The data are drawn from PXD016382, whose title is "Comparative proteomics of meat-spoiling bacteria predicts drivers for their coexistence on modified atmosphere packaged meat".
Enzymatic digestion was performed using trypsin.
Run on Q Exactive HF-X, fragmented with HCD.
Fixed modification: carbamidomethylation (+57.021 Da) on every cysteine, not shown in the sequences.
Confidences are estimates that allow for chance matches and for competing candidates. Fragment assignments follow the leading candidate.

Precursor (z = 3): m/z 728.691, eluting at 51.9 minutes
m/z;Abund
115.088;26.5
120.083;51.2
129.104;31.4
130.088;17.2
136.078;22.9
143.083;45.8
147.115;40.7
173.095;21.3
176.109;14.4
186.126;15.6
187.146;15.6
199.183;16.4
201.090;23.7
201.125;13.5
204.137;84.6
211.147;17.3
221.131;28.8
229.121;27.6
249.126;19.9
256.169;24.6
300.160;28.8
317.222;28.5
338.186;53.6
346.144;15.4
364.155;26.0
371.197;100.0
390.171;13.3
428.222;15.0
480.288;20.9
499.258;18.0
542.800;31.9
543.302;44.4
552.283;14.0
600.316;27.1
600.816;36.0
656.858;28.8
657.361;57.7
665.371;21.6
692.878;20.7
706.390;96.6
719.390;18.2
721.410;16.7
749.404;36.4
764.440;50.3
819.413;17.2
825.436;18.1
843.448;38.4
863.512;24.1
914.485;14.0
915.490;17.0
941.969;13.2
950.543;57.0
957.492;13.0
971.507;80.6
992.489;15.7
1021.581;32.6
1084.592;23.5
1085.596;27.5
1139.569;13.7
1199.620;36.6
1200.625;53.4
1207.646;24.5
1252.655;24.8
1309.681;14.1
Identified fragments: 173.095 a2, 201.090 b2, 941.969 y16^2, 992.489 y17^2, 1309.681 y11
Rank 1: AETGCDIQLHDLADEDLLR [possible]